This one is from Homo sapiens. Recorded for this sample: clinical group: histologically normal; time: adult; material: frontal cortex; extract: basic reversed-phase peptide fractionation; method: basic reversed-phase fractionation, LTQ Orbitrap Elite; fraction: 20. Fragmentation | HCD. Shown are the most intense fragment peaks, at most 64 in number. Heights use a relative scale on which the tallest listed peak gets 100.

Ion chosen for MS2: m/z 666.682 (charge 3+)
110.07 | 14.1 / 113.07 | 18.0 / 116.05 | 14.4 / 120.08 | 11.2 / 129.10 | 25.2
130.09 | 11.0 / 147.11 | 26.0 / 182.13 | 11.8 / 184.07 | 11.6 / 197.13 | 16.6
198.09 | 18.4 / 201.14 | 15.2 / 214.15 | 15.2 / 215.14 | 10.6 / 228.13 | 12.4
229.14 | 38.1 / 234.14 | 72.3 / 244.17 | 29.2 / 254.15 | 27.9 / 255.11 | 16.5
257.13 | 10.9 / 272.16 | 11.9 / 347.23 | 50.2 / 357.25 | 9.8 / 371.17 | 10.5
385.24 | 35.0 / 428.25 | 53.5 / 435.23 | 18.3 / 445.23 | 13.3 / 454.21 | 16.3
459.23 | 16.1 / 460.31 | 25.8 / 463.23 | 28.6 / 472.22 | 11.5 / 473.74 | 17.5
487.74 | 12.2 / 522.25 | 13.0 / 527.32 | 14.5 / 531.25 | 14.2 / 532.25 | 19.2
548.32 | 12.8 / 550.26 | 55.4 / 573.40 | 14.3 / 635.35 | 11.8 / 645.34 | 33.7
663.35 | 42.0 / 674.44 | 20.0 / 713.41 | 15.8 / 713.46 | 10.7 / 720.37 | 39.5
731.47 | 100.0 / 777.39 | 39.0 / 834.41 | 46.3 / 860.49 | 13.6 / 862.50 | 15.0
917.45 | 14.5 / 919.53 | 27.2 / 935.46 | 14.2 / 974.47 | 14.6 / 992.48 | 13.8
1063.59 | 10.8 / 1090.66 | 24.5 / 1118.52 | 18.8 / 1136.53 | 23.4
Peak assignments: y1 +K (147.11), y2 +S (234.14), y3 +I (347.23), y4 +L (460.31), y5 +L (573.40), y6 +T (674.44), y7 +G (731.47), y8 +M (862.50), y9 +G (919.53), y11 +GS (1063.59), b4 (463.23), b5 +S (550.26), b6 +L (663.35), b7 +G (720.37), b8 +G (777.39), b9 +G (834.41), b10 +T (935.46), b11 +G (992.48), b13 +SG (1136.53), y1-H2O (129.10), y1-NH3 (130.09), y7-H2O (713.46), b5-H2O (532.25), b6-H2O (645.34), b10-H2O (917.45), b10-H2O++ (459.23), b11-H2O (974.47), b11-H2O++ (487.74), b12-H2O++ (531.25), b13-H2O (1118.52), a2 (197.13), a4 (435.23), a6 (635.35), int. LT (215.14), int. LGG (228.13), int. GTL-H2O (254.15), int. GTL (272.16), int. GTLL (385.24), imm(H) (110.07)
Best candidate: [Gln->pyro-Glu]-QLTHSLGGGTGSGMGTLLISK (uncertain, 50%) / [Gln->pyro-Glu]-QLTHSLGGGTGSGMGTLLLSK (uncertain, 50%)
Measured neutral mass: 1997.024 Da